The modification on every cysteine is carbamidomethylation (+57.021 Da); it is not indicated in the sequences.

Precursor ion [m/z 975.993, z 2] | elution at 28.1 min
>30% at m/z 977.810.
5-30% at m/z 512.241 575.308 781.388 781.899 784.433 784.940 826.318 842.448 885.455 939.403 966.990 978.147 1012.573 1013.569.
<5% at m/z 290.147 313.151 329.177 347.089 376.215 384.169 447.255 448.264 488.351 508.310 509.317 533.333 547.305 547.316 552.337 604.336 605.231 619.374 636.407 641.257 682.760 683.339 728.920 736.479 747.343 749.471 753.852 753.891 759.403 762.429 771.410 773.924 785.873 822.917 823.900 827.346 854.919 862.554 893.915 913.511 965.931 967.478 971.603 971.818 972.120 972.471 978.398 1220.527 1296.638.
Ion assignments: 826.318 [y_7+], 939.403 [y_8+ +L], 913.511 [b_8+], 1012.573 [b_9+ +V], 784.433 [b_14++], 885.455 [b_16++ +DS], 966.990 [prec-H2O++], 967.478 [prec-NH3++], 784.940 [b_14++ M+1], 1013.569 [b_9+ M+1]
Proposed peptide: FVEAQPKIVLGQEQDSY
P(correct): 0.90
Elemental formula: C88H135N21O29 | Intensity explained: 19% | Bond coverage: 5 of 16 | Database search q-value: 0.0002 | Protein's organism: Homo sapiens | Order taken from the database: F1-I8, G11-Q14, D15-S16

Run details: organism=Homo sapiens. Proteogenomic atlas of the healthy human neural retina, combining long-read RNA sequencing, whole-genome sequencing and shotgun proteomics to find novel transcript and protein isoforms. Neural retina from three donors without visual impairment was digested with several proteases to maximise coverage and searched against a custom database of predicted novel open reading frames. Sample conditions: material: neural retina; clinical group: healthy (no visual impairment). The proteins underwent chymotrypsin digestion. MS/MS acquired on timsTOF Pro 2.